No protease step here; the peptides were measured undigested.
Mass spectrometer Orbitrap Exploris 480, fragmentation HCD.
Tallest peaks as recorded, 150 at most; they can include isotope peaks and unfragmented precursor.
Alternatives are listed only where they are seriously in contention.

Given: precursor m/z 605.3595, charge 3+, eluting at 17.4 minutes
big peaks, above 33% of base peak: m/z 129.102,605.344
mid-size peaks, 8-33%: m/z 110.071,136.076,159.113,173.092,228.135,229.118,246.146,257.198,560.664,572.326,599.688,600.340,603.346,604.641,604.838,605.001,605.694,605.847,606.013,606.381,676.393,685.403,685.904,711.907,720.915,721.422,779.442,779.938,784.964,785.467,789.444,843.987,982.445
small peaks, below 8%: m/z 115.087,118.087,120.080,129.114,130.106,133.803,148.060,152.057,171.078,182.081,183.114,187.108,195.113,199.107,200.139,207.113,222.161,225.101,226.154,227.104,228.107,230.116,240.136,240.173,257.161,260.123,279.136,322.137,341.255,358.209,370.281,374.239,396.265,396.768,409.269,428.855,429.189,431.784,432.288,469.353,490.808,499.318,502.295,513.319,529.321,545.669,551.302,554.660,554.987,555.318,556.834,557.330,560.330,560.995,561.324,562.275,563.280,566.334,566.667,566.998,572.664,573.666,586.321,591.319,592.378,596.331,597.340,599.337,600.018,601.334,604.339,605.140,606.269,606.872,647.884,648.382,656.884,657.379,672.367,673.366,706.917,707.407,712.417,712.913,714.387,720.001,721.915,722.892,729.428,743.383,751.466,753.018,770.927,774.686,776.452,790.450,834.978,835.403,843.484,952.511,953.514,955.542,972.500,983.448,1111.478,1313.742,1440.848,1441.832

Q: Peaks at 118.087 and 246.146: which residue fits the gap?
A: The residue mass of glutamine (Q) is 128.059, which matches the gap of 128.059.

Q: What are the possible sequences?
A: KKLVKGHAYSVTGAKQV
ID confidence: 99%

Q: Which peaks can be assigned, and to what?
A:
- imm H, 110.071
- y1, 118.087
- b2^2, 129.102
- imm Y, 136.076
- SV-CO internal, 159.113
- SV internal, 187.108
- AK internal, 200.139
- y2-H2O, 228.135
- y2-NH3, 229.118
- b2-NH3, 240.173
- y2, 246.146
- KQ internal, 257.161
- b2, 257.198
- KLV internal, 341.255
- TGAK internal, 358.209
- b3, 370.281
- y3, 374.239
- b7^2, 396.265
- b7^2+i, 396.768
- GHAY internal, 429.189
- b8^2, 431.784
- b8^2+i, 432.288
- b4, 469.353
- y5, 502.295
- b9^2, 513.319
- b10^2, 556.834
- y6-NH3, 586.321
- precursor-NH3^3, 599.688
- precursor-NH3^3+i, 600.018
- y6, 603.346
- b12-H2O^2, 647.884
- b12-NH3^2, 648.382
- b12^2, 656.884
- y13^2, 673.366
- b13-H2O^2, 676.393
- b13^2, 685.403
- b13^2+i, 685.904
- b14-H2O^2, 711.907
- y14-NH3^2, 714.387
- b14^2, 720.915
- b14^2+i, 721.422
- y14^2, 722.892
- y15-NH3^2, 770.927
- b15-NH3^2, 776.452
- y15^2, 779.442
- y15^2+i, 779.938
- b15^2, 784.964
- b15^2+i, 785.467
- y8, 789.444
- y8+i, 790.450
- y16-NH3^2, 834.978
- y16^2, 843.484
- y16^2+i, 843.987
- y9, 952.511
- y9+i, 953.514
- b14, 1440.848

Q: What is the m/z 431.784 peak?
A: Identity of m/z 431.784: b8^2 - the first 8 residues (KKLVKGHA), charge 2+.